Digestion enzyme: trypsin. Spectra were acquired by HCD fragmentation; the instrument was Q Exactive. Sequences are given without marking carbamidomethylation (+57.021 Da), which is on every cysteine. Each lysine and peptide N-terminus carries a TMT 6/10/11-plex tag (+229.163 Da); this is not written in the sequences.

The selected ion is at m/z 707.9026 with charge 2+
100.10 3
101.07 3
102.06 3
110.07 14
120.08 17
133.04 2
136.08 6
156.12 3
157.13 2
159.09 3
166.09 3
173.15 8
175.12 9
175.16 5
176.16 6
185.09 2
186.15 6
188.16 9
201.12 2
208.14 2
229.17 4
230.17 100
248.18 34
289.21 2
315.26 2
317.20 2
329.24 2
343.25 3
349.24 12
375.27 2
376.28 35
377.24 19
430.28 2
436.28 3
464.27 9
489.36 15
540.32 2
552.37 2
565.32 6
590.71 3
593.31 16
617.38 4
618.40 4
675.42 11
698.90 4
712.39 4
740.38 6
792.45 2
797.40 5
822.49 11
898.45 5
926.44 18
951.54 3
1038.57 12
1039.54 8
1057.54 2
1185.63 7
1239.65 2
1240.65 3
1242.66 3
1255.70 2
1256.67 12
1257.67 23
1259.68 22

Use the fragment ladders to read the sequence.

The precursor at m/z 707.9026 with charge 2+ has a neutral mass of 1413.791 Da.

Here is the y series, read from the C-terminus and starting from water plus a proton (19.018):
y1 376.28: +357.26 = K(+229.16)
y2 489.36: +113.08 = L/I
y3 618.40: +129.04 = E
y4 675.42: +57.02 = G
y5 822.49: +147.07 = F
y6 951.54: +129.05 = E
y7 1038.57: +87.03 = S
Intact peptide (MH+) less the final y ion: 376.23 = F with the terminal +229.16

b series, reading in from the N-terminus, initial value a proton (1.007):
b1 377.24: +376.23 = F with the terminal +229.16
b2 464.27: +87.03 = S
b3 593.31: +129.04 = E
b4 740.38: +147.07 = F
b5 797.40: +57.02 = G
b6 926.44: +129.04 = E
b7 1039.54: +113.10 = L/I
From the last b ion to the whole peptide (MH+, less water): 357.25 = K(+229.16)

We match the spectrum to FSEFGEIK, calculated mass 1413.791 Da. These steps cannot tell L from I.

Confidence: confident
Fragment matches: {"y1": 376.28, "y2": 489.36, "y3": 618.40, "y4": 675.42, "y5": 822.49, "y6": 951.54, "y7": 1038.57, "b1": 377.24, "b2": 464.27, "b3": 593.31, "b4": 740.38, "b5": 797.40, "b6": 926.44, "b7": 1039.54, "a1": 349.24, "a2": 436.28, "a3": 565.32, "a4": 712.39, "a6": 898.45, "p-H2O²⁺": 698.90, "imm. E": 102.06, "imm. F": 120.08, "intact tag": 230.17}